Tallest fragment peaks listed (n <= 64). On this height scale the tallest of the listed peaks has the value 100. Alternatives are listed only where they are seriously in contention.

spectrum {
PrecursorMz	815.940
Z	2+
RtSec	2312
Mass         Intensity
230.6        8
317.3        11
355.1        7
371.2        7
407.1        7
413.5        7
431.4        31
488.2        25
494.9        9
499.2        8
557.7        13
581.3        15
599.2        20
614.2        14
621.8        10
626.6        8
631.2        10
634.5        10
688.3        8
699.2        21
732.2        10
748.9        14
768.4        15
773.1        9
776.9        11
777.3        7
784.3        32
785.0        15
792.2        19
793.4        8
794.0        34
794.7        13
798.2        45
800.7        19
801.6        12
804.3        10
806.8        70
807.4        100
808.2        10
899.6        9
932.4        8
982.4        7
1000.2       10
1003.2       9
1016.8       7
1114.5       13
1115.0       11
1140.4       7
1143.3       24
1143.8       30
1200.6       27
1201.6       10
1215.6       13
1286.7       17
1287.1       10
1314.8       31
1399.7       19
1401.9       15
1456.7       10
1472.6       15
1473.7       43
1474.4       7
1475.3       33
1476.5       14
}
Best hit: [TMT6plex]-SNGPNLSTNTAIGR
Conf.: secure
Other contenders: none close
Chemical formula: C64[13C]4H116N21[15N]O24; Theoretical neutral mass: 1629.8637 Da; Share of listed intensity explained: 39%; Bonds covered: 11 of 13; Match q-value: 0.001; Order taken from the database: P4-N5, L6-S7
Annotation: 631.2 -> y6 | 732.2 -> y7 +T | 932.4 -> y9 +LS | 1143.8 -> y11 +PN | 1200.6 -> y12 +G | 1314.8 -> y13 +N | 317.3 -> b1 +[TMT6plex]-S | 431.4 -> b2 +N | 488.2 -> b3 +G | 699.2 -> b5 +PN | 899.6 -> b7 +LS | 1114.5 -> b9 +TN | 1215.6 -> b10 +T | 1286.7 -> b11 +A | 1399.7 -> b12 +I | 1456.7 -> b13 +G | 499.2 -> y5-H2O | 614.2 -> y6-NH3 | 982.4 -> b8-H2O | 784.3 -> a6 | 806.8 -> parent-H2O²⁺ | 1201.6 -> y12+i

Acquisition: The sample was sourced from Paulinella chromatophora. Sample details: material: cells; channels: 10 differential centrifugation fractions plus whole cell lysate. Digestion was done with trypsin. Acquisition: CID on Orbitrap Fusion Lumos. The fragment scans are low resolution (about ±0.5 m/z).